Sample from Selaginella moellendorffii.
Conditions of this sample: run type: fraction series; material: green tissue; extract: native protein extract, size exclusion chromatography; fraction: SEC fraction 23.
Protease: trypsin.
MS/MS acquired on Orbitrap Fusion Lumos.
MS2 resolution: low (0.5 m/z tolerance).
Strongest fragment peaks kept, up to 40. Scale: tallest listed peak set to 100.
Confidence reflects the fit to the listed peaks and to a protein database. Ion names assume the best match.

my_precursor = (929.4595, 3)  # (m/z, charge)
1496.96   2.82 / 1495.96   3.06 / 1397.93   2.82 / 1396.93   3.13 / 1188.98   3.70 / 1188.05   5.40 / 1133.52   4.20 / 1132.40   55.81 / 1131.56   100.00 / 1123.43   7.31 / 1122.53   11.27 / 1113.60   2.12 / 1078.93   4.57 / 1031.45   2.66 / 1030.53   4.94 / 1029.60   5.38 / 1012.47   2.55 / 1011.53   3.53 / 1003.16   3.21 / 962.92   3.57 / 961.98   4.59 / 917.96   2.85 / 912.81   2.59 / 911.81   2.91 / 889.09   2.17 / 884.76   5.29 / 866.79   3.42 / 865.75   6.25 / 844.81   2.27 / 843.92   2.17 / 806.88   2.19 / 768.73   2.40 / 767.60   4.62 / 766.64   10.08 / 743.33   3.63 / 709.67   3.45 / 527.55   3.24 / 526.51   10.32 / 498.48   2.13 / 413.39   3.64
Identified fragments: y6 (709.67), y7 (766.64), y8 (865.75), y22²⁺ (1188.05), b4 (413.39), b5 (526.51), b5 iso1 (527.55), y7 iso1 (767.60), y8 iso1 (866.79)
Rank 1: GLELIPSENFTSTSVM(+15.99)QAVGSIM(+15.99)TNK [fairly high]
Mods: oxidation on M16 and oxidation on M23; Monoisotopic mass: 2785.3514 Da; Backbone bonds with an ion: 5 of 25; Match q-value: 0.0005; Precursor neutral mass: 2785.357 Da; Order not shown by the fragments: G1-L4, P6-A18, S21-K26